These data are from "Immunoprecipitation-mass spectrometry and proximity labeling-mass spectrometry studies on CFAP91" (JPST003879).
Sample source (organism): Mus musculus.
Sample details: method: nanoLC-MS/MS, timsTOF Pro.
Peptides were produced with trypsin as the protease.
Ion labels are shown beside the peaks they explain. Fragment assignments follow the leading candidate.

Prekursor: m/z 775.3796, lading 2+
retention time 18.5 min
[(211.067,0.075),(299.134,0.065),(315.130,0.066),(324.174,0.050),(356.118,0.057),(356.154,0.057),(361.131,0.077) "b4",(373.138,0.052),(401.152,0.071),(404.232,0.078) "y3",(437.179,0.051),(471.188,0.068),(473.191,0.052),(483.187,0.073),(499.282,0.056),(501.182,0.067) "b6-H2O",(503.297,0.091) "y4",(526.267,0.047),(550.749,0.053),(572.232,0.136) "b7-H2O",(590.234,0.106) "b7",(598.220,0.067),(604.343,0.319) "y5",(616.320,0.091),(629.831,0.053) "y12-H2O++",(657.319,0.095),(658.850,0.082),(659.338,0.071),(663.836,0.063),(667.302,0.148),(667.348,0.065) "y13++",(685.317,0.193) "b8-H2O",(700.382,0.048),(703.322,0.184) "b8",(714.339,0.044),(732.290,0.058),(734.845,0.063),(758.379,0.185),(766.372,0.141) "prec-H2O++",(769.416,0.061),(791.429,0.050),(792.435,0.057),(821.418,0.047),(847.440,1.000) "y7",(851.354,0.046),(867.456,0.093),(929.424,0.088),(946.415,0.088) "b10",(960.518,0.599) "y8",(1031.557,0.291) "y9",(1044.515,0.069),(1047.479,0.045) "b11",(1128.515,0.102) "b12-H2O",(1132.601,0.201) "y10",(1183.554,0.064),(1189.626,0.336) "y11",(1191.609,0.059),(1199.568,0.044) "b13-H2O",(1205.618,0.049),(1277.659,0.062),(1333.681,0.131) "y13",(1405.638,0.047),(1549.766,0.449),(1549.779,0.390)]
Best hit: TDGSGTALGWTVAWK, high, 99%
PTMs: none; Formula: C70H104N18O22; Theoretical neutral mass: 1548.7573 Da; Precursor error: -8.1 ppm; Matched intensity: 55%; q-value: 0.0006; Protein: Streptavidin (P22629); Residues: 90-104; Taxon: Streptomyces avidinii